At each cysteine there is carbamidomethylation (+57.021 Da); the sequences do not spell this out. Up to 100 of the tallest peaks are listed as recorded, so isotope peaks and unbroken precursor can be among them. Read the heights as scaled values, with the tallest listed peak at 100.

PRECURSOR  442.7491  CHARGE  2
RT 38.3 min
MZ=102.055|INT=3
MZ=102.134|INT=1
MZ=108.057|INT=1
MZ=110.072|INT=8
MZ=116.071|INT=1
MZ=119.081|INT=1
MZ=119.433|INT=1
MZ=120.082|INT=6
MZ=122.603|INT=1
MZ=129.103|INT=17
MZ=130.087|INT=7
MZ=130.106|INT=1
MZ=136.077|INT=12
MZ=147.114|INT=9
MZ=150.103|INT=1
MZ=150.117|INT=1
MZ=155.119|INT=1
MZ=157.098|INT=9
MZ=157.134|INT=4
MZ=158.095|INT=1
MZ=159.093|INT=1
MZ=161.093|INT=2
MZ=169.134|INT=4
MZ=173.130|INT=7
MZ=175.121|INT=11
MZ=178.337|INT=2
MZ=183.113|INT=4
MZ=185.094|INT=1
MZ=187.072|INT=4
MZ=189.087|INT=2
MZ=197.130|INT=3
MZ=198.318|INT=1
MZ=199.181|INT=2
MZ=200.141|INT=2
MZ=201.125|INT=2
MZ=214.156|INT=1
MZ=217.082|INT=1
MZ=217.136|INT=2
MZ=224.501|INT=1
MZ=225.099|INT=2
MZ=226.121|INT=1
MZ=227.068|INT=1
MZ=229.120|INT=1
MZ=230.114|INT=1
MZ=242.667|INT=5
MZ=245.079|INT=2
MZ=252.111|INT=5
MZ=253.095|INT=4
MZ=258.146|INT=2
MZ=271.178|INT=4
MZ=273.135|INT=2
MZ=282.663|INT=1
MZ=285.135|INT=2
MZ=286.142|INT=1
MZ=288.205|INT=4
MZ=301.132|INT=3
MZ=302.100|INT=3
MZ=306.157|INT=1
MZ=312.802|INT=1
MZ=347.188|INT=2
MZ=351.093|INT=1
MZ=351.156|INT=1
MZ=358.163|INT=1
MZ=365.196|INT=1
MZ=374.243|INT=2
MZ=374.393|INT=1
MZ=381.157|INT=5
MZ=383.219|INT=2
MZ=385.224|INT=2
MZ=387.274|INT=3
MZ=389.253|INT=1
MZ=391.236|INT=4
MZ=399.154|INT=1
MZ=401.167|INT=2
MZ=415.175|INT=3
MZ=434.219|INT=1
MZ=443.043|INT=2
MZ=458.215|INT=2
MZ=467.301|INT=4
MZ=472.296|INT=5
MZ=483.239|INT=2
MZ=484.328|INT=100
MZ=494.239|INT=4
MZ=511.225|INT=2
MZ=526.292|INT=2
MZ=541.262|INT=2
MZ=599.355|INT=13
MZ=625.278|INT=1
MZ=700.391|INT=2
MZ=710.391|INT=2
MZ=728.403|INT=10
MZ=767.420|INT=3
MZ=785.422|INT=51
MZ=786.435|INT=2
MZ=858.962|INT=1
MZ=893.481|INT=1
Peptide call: VGQ(+0.98)DPVLR
ID confidence: confident
Elemental formula: C38H65N11O13
Monoisotopic mass: 883.4763 Da
Backbone bonds with an ion: 7 of 7
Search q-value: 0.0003
From protein: Single-stranded DNA-binding protein, mitochondrial (SSBP1, Q04837)
Position in protein: 39-46
Organism: Homo sapiens
Neutral mass: 883.484 Da
Fragment assignments: y4 (484.328); y7 (785.422); a2 (129.103); y5 (599.355); y1 (175.121); y6 (728.403); b2 (157.098); y4²⁺ (242.667); internal-GQ(+0.98) (187.072); y4-NH3 (467.301); y2-NH3 (271.178); internal-PV-CO (169.134); y2 (288.205); internal-PV (197.130); internal-GQ(+0.98)D (302.100); y3 (387.274); a3 (258.146); b4 (401.167); y6-H2O (710.391); internal-Q(+0.98)D (245.079); internal-GQ(+0.98)DP (399.154); b3 (286.142); internal-Q(+0.98)D-CO (217.082); a2 isotope (130.106); y1-NH3 (158.095)

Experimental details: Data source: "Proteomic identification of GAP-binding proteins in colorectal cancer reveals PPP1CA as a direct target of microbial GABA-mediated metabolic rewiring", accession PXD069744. Taxonomy: Homo sapiens. Recorded for this sample: strain: RKO; material: cell lysate; health: colorectal cancer; treatment: glyceraldehyde 3-phosphate. Enzyme: trypsin. MS2 spectra: HCD, acquired on Orbitrap Fusion Lumos.